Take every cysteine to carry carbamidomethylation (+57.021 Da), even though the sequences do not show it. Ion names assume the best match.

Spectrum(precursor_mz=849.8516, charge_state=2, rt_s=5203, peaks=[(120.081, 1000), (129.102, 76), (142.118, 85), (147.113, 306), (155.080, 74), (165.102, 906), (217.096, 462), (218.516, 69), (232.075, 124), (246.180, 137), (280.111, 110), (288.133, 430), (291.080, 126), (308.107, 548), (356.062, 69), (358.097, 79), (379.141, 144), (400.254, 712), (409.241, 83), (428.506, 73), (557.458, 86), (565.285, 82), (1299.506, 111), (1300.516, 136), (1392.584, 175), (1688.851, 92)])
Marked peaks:
147.113: y1 +K
246.180: y2 +V
409.241: y3 +Y
308.107: b2 +FC
379.141: b3 +A
129.102: y1-H2O
280.111: a2
120.081: immonium F
Leading candidate: FCANSNTTM(+15.99)CSYVK [strong, 90%]
Modifications: oxidation on M9 | Molecular formula: C69H107N19O25S3 | Calculated monoisotopic mass: 1697.6848 Da | Precursor mass error: +2.3 ppm | Share of listed intensity explained: 38% | From protein: Expressed protein (TRIADDRAFT_64281, B3S8E4) | Protein positions: 173-186 | Observed mass: 1697.689 Da | Stretches of unproven order: F1-C2, N4-S11

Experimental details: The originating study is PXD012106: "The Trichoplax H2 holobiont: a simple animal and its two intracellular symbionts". The sample was taken from Trichoplax sp. H2. Sample details: material: whole animals. Digestion of the proteins employed trypsin. Run on Q Exactive, fragmented with HCD.